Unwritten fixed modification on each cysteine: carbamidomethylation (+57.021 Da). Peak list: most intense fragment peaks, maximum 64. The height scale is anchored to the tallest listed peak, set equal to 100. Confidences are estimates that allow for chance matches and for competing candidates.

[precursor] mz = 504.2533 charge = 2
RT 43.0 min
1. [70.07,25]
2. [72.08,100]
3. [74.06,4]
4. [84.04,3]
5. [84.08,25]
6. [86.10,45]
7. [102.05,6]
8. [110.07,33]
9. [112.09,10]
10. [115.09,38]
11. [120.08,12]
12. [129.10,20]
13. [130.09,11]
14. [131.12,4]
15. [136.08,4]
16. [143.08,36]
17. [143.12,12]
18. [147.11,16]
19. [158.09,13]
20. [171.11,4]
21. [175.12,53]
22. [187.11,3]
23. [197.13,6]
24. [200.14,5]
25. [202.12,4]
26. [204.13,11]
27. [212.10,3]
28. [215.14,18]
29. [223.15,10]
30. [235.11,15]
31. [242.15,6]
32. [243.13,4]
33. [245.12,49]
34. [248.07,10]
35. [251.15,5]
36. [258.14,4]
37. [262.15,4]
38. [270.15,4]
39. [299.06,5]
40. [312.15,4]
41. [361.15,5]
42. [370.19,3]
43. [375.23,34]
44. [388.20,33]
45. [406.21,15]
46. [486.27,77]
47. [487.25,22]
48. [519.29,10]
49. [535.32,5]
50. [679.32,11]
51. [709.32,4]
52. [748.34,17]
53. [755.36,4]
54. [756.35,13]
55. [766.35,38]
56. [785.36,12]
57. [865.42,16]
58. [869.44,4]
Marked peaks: imm. V (72.08); imm. K-17 (84.08); imm. L/I (86.10); a2 (115.09); y1-18 (129.10); y1-17 (130.09); b2 (143.08); y1 (147.11); y2-17 (187.11); y2 (204.13); b3 (242.15); int. AVS (258.14); int. SCL (361.15); y3-18 (388.20); y3 (406.21); y4 (519.29); y5 (679.32); y6-18 (748.34); y6 (766.35); y7 (865.42)
ID: AAVSCLW(+15.99)GK - 0.90
Modified residues: oxidation on W7 | Chemical formula: C44H70N12O13S | Share of listed intensity explained: 48% | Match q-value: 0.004 | Measured neutral mass: 1006.492 Da | Stretches of unproven order: none

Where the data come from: The proteins underwent trypsin digestion. Spectra were acquired on Q Exactive Plus.